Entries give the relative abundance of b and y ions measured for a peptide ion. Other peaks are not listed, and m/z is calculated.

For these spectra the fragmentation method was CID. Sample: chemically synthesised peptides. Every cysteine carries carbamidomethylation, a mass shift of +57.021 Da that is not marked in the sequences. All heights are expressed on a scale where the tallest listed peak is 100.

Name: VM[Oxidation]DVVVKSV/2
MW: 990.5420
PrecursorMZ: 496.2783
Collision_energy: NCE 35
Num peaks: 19
205.118 22 y2
216.644 1 y4^2
247.111 20 b2
315.713 2 y6^2
333.213 66 y3
362.138 27 b3
394.223 7 b7^2
432.282 35 y4
437.739 29 b8^2
446.744 20 y8^2
461.206 40 b4
531.350 49 y5
560.275 37 b5
630.419 18 y6
659.343 60 b6
745.445 100 y7
787.438 19 b7
874.470 7 b8
892.481 10 y8

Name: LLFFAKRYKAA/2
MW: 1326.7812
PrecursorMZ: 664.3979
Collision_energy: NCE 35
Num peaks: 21
227.175 6 b2
289.187 1 y3
374.244 6 b3
404.245 2 y7^2
452.250 4 y4
477.780 12 y8^2
520.308 2 b8^2
521.312 2 b4
551.314 62 y9^2
584.355 100 b9^2
592.349 4 b5
608.352 28 y5
619.874 42 b10^2
720.444 1 b6
736.446 15 y6
807.484 19 y7
876.545 7 b7
954.552 18 y8
1039.609 5 b8
1101.620 13 y9
1167.704 2 b9

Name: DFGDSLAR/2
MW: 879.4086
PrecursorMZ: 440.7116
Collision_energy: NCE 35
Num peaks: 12
175.119 5 y1
246.156 7 y2
263.103 37 b2
320.124 5 b3
359.240 5 y3
383.198 2 y7^2
446.272 5 y4
522.183 3 b5
561.299 8 y5
618.321 100 y6
635.267 3 b6
706.304 2 b7

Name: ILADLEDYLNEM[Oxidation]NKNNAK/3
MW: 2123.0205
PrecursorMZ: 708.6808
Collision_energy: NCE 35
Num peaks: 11
227.175 4 b2
413.239 2 b4
526.324 2 b5
539.751 2 y9^2
677.825 2 y11^2
735.338 4 y12^2
799.859 11 y13^2
856.401 7 y14^2
913.915 13 y15^2
949.433 100 y16^2
1005.975 8 y17^2

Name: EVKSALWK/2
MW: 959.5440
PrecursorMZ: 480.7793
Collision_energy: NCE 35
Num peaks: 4
366.724 25 y6^2
416.258 100 y7^2
604.345 50 y5
732.440 25 y6

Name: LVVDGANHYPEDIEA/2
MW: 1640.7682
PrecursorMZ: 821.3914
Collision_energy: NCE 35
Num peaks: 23
332.182 2 y3
427.255 2 b4
447.209 1 y4
555.314 2 b6
655.804 51 b12^2
669.357 2 b7
673.304 10 y6
712.346 43 b13^2
715.315 12 y13^2
764.849 1 y14^2
776.868 100 b14^2
806.416 3 b8
836.367 2 y7
969.479 12 b9
973.426 2 y8
1066.532 1 b10
1087.469 3 y9
1195.574 6 b11
1215.528 4 y11
1310.601 12 b12
1330.555 4 y12
1423.685 21 b13
1429.623 2 y13

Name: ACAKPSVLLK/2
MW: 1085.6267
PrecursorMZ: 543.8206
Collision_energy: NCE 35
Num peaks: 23
232.075 18 b2
260.197 12 y2
264.634 1 b5^2
303.112 15 b3
328.721 2 y6^2
357.684 2 b7^2
373.281 7 y3
392.768 4 y7^2
414.226 11 b8^2
428.287 6 y8^2
431.207 7 b4
470.768 5 b9^2
472.349 4 y4
508.302 34 y9^2
528.260 8 b5
559.381 2 y5
615.292 3 b6
656.434 100 y6
714.360 15 b7
784.529 28 y7
827.444 41 b8
855.566 55 y8
940.528 52 b9

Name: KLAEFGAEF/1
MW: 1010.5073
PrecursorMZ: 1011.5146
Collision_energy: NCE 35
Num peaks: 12
295.129 3 y2
313.223 1 b3
423.187 1 y4
442.266 10 b4
570.256 10 y5
589.334 21 b5
646.356 15 b6
699.298 20 y6
717.393 53 b7
770.336 4 y7
846.436 100 b8
883.420 6 y8

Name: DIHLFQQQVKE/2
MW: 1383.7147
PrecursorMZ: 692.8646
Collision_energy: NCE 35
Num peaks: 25
229.118 3 b2
276.155 29 y2
366.177 50 b3
375.224 10 y3
380.203 1 y6^2
441.727 6 b7^2
479.261 38 b4
503.282 10 y4
505.756 12 b8^2
510.280 3 y8^2
555.291 11 b9^2
578.809 95 y9^2
619.338 63 b10^2
626.330 34 b5
631.341 19 y5
635.351 59 y10^2
754.388 18 b6
759.400 23 y6
882.447 20 b7
906.468 79 y7
1010.505 27 b8
1019.552 47 y8
1109.574 100 b9
1156.611 7 y9
1237.669 8 b10

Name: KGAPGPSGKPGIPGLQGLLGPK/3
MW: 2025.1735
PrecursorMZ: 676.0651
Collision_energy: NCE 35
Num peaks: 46
244.166 1 y2
257.161 10 b3
301.187 3 y3
354.214 1 b4
390.722 1 b9^2
411.235 4 b5
413.263 1 y8^2
414.271 3 y4
439.248 2 b10^2
441.774 4 y9^2
490.300 54 y10^2
524.301 40 b12^2
527.355 2 y5
546.842 3 y11^2
572.827 3 b13^2
575.353 3 y12^2
584.377 12 y6
595.320 8 b7
601.338 5 b14^2
623.880 19 y13^2
652.341 7 b8
657.880 29 b15^2
712.435 12 y7
716.438 4 y15^2
721.909 4 b16^2
750.420 3 b17^2
759.954 2 y16^2
780.436 20 b9
806.962 6 b18^2
808.480 10 y17^2
825.519 5 y8
836.991 8 y18^2
863.504 9 b19^2
877.489 2 b10
882.541 19 y9
885.517 71 y19^2
892.015 12 b20^2
921.036 7 y20^2
934.510 2 b11
940.541 4 b21^2
949.547 38 y21^2
979.594 100 y10
1047.595 36 b12
1092.678 1 y11
1149.699 2 y12
1246.752 9 y13